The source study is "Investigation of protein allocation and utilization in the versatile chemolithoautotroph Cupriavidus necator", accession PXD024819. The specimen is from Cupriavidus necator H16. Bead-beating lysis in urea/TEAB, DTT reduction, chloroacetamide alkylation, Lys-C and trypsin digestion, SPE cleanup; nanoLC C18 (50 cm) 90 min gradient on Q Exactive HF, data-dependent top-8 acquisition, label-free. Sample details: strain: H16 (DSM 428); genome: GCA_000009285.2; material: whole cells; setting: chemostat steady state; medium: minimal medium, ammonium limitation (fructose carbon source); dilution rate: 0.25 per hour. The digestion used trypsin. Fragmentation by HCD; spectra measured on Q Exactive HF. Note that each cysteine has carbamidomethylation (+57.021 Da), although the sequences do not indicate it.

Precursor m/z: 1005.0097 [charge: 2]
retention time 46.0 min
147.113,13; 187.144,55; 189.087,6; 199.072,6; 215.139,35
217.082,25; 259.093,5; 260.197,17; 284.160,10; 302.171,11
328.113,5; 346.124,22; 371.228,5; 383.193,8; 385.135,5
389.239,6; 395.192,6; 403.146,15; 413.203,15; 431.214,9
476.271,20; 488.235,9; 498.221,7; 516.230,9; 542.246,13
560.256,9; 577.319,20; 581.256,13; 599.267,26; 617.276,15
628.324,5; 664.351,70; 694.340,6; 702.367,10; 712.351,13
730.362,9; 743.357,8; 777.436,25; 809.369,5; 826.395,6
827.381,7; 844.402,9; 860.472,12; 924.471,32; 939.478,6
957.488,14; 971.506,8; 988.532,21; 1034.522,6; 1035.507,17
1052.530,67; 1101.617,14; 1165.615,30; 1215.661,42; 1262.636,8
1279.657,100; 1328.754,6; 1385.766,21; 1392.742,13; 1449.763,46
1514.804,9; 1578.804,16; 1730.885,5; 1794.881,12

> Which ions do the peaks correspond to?
147.11 (y1), 260.20 (y2), 389.24 (y3), 476.27 (y4), 577.32 (y5), 664.35 (y6), 777.44 (y7), 924.47 (y8), 1052.53 (y9), 1165.62 (y10), 1279.66 (y11), 1392.74 (y12), 1449.76 (y13), 1578.80 (y14), 1794.88 (y16), 215.14 (b2), 302.17 (b3), 431.21 (b4), 560.26 (b5), 617.28 (b6), 730.36 (b7), 844.40 (b8), 957.49 (b9), 371.23 (y3-H2O), 860.47 (y8-CH4SO), 988.53 (y9-CH4SO), 1034.52 (y9-H2O), 1035.51 (y9-NH3), 1101.62 (y10-CH4SO), 1215.66 (y11-CH4SO), 1262.64 (y11-NH3), 1385.77 (y13-CH4SO), 1514.80 (y14-CH4SO), 1730.89 (y16-CH4SO), 284.16 (b3-H2O), 413.20 (b4-H2O), 542.25 (b5-H2O), 599.27 (b6-H2O), 712.35 (b7-H2O), 826.40 (b8-H2O), 827.38 (b8-NH3), 939.48 (b9-H2O), 187.14 (a2), 702.37 (a7), 189.09 (internal ST), 199.07 (internal SE-H2O), 217.08 (internal SE), 259.09 (internal EE), 328.11 (internal SEE-H2O), 346.12 (internal SEE), 403.15 (internal SEEG)

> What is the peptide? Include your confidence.
TLSEEGINIQM(+15.99)ISTSEIK
How sure: high
Runners-up: none

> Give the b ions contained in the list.
b2, b3, b4, b5, b6, b7, b8 and b9.

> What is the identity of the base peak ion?
That peak, m/z 1279.657, is y11: the last 11 residues (NIQMISTSEIK), charge 1+.

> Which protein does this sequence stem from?
Aspartokinase (lysC, Q0KCA5), residues 373 to 390.

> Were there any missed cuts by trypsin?
Zero.